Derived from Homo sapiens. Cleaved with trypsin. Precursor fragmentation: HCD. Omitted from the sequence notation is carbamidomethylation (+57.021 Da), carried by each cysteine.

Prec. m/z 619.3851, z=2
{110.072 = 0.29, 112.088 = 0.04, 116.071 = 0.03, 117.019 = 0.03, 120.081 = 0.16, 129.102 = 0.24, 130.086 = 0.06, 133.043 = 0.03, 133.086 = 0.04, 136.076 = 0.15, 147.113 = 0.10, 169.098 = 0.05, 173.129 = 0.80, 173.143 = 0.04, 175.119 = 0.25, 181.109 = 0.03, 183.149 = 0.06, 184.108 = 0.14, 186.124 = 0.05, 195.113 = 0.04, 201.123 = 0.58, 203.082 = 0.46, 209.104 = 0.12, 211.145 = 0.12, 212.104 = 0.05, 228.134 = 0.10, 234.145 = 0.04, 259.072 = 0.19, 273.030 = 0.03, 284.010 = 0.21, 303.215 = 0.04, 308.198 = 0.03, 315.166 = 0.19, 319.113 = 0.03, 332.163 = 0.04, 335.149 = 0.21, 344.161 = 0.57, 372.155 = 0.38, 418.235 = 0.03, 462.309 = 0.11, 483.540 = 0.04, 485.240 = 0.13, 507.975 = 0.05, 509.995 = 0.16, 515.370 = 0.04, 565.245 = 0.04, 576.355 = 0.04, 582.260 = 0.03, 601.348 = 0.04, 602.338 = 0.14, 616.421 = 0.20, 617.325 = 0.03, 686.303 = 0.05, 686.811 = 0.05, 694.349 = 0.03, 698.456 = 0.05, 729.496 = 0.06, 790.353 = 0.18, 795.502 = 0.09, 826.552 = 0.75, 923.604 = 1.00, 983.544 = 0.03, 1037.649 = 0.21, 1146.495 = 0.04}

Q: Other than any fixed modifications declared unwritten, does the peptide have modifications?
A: No modifications to list.

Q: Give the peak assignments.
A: y1 at 147.113, y2 at 303.215, y4 at 515.370, y5 at 616.421, y6 at 729.496, y7 at 826.552, y8 at 923.604, y8^2 at 462.309, y9 at 1037.649, b2 at 201.123, b3 at 315.166, y1-18 at 129.102, y1-17 at 130.086, a2 at 173.129, int PL-28 at 183.149, int NP-28 at 184.108, int PP at 195.113, int PL at 211.145, int NP at 212.104, int LN at 228.134, int PPL at 308.198, immonium R-17 at 112.088

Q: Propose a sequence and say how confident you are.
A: SLNPPLTIVRK
Posterior probability: 99%

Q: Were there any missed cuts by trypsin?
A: The missed-cleavage count is 1, with no cut after R10.